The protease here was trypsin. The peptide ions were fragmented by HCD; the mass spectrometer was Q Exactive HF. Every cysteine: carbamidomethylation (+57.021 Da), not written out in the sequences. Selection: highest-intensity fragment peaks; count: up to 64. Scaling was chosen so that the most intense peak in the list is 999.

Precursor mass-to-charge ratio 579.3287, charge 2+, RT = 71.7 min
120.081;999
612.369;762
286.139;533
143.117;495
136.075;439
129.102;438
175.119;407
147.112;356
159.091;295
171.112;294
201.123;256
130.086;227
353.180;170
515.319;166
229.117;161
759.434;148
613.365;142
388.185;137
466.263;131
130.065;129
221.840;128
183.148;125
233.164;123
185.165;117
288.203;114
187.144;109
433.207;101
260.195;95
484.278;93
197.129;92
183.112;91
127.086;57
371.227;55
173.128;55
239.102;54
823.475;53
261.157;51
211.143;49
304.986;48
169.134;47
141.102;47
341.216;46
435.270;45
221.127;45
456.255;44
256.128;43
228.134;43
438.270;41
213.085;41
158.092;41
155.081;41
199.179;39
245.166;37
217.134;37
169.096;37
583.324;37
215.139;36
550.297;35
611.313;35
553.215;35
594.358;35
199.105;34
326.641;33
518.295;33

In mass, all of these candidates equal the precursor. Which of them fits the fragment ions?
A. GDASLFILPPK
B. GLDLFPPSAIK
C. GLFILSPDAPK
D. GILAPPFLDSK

B, sequence GLDLFPPSAIK.

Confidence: 99%
Peak labels: 120.08 Imm-F; 129.10 y1-18; 130.09 y1-17; 143.12 a2; 147.11 y1; 171.11 b2; 201.12 internal LD-28; 229.12 internal LD; 233.16 internal LF-28; 256.13 internal PSA; 260.20 y2; 261.16 internal LF; 286.14 b3; 353.18 internal PPSA; 466.26 internal PPSAI; 515.32 y5; 594.36 y6-18; 612.37 y6; 759.43 y7